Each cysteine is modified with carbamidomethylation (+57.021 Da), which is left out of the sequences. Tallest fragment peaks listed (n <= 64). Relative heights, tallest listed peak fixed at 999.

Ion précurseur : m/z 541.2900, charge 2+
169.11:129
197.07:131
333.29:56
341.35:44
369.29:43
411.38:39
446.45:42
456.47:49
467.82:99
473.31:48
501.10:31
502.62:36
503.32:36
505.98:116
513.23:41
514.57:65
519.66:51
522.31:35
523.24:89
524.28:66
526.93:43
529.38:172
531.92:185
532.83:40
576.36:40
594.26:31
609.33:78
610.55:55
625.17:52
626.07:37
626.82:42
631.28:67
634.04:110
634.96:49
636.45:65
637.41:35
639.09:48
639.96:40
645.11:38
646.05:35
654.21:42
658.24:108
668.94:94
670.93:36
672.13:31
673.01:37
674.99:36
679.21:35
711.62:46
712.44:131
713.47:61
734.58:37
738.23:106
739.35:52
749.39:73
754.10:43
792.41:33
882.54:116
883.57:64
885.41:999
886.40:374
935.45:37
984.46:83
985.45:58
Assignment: PVFEYLWK
Confidence: 0.99
Theoretical neutral mass: 1080.5644 Da | Precursor error: +1.0 ppm | Intensity explained: 42% | Cleavages seen: 6 of 7 | Observed mass: 1080.565 Da | Residues the ladder does not order: Y5-L6
Labelled peaks:
| m/z | ion |
|---|---|
| 169.11 | a2 |
| 197.07 | b2 |
| 333.29 | y2 |
| 473.31 | b4 |
| 609.33 | y4 |
| 738.23 | y5 |
| 739.35 | y5 iso1 |
| 749.39 | b6 |
| 885.41 | y6 |
| 886.40 | y6 iso1 |
| 935.45 | b7 |
| 984.46 | y7 |
| 985.45 | y7 iso1 |

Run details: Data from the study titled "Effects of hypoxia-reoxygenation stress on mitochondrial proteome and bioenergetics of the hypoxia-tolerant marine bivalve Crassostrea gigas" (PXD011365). The origin of the sample is Magallana gigas. Sample details: material: gill mitochondria; extract: phosphoprotein-enriched mitochondrial proteins. Peptides were produced with trypsin as the protease. Fragments were measured at unit resolution, so match them within 0.5 m/z.